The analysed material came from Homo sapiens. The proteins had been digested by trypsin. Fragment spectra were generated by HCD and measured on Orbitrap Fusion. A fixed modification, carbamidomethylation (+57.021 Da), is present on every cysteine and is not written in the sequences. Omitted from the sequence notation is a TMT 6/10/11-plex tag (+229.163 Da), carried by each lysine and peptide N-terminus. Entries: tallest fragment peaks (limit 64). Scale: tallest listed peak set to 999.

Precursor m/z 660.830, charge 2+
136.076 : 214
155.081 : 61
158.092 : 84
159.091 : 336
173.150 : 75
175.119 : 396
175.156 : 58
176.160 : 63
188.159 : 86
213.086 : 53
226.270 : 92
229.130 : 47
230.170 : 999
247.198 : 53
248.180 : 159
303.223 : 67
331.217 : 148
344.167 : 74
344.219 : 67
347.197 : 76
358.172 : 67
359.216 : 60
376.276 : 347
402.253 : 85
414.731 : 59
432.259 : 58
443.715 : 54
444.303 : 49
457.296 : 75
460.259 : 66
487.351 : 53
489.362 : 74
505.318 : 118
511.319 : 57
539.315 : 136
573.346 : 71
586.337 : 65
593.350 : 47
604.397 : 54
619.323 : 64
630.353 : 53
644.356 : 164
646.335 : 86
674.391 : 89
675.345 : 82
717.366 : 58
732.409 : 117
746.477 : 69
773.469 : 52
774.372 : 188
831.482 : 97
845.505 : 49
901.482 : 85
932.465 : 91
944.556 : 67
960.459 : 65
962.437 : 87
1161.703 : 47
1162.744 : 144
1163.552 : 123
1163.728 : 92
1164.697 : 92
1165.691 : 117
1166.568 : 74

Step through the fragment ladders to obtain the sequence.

Converting the precursor at m/z 660.830 (2+) to neutral mass gives 1319.645 Da.

y series, C-terminal end first, starting from the mass of water plus a proton (19.018):
y1 175.119: +156.101 = R
y? 675.345: +500.226 = an unassigned stretch
y? 962.437: +287.092 = an unassigned stretch
Interval from the last y ion to the full peptide (MH+): 358.22 = E with the terminal +229.16

b series from the N-terminal end, starting value H+ (1.007):
b1 359.216: +358.209 = E with the terminal +229.16
b2 460.259: +101.043 = T
b? 646.335: +186.076 = a gap that fits W, or A + D, or E + G (order open)
b? 717.366: +71.031 = A
b? 774.372: +57.006 = G
b? 960.459: +186.087 = W
Delta (MH+ - H2O - last b): 342.18 = a gap that fits R + W (order open)

Given the precursor mass, the b ion at 960.459 and the y ion at 175.119 break bonds that are 186.08 apart: W

These singly charged ions give only part of the sequence: ET[gap 186.076]AGWWR.

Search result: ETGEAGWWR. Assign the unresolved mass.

186.076: GE, 186.064 by calculation
Peptide mass: 1319.646 Da (calculated).

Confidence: confident
Peak labels: 175.119 is y1, 675.345 is y5, 962.437 is y8, 359.216 is b1, 460.259 is b2, 646.335 is b4, 717.366 is b5, 774.372 is b6, 960.459 is b7, 158.092 is y1-NH3, 344.167 is y2-NH3, 331.217 is a1, 432.259 is a2, 932.465 is a7, 159.091 is immonium W, 230.170 is tag ion